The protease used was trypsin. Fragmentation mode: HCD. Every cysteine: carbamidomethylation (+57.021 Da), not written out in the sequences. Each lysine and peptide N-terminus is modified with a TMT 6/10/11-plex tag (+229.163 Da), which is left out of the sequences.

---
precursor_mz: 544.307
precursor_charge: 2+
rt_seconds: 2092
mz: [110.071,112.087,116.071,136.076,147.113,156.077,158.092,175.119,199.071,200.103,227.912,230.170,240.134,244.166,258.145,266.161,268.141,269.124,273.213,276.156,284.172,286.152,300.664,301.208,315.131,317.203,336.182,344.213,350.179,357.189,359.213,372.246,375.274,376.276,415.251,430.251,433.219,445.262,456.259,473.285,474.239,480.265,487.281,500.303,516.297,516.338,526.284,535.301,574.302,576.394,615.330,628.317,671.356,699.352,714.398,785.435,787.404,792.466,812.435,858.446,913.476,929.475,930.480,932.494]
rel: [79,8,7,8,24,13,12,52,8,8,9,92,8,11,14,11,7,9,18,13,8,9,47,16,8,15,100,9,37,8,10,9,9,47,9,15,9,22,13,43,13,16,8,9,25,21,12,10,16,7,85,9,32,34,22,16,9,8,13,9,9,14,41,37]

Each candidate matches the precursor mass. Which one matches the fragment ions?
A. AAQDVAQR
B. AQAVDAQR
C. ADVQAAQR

AAQDVAQR, candidate A.

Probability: 0.99
Ion assignments: 230.170: intact tag, 615.330: b4, 175.119: y1, 473.285: y4, 714.398: b5, 273.213: a1, 301.208: b1, 785.435: b6, 456.259: y4-NH3, 158.092: y1-NH3, 535.301: precursor-H2O++, 372.246: b2, 500.303: b3, 286.152: y2-NH3, 787.404: y7, 112.087: Imm-R-NH3, 357.189: y3-NH3, 315.131: int. AQD